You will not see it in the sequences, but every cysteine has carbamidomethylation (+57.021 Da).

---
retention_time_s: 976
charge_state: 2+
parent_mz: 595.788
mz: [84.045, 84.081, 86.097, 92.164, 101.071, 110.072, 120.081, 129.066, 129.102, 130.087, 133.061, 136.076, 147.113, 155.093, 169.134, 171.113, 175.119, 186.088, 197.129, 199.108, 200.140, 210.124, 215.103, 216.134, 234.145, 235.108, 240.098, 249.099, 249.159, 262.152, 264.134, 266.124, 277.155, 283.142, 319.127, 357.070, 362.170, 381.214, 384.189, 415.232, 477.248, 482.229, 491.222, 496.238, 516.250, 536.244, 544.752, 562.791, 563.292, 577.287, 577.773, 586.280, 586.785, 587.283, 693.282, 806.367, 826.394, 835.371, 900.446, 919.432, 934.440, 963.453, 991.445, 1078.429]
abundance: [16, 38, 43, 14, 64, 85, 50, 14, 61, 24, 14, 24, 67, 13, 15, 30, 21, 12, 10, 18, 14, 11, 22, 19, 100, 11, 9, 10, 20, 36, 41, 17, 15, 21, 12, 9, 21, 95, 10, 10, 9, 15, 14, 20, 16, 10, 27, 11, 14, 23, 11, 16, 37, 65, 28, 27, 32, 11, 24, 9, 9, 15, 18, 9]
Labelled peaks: 84.045 -> immonium E-H2O, 84.081 -> immonium K-NH3, 86.097 -> immonium L/I, 101.071 -> a1, 129.102 -> y1-H2O, 130.087 -> y1-NH3, 147.113 -> y1, 216.134 -> y2-H2O, 234.145 -> y2, 586.785 -> precursor-H2O(2+), 587.283 -> precursor-NH3(2+)
Proposed sequence: QDQEGLASAGSK
Conf.: 50%
Runners-up: something unlisted (50%)

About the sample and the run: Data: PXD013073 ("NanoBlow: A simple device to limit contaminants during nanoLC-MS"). Organism: Mus musculus. Sample conditions: material: brain tryptic digest; dose: 100 ng peptide injected. Cleaved with trypsin. Measured on Q Exactive (HCD).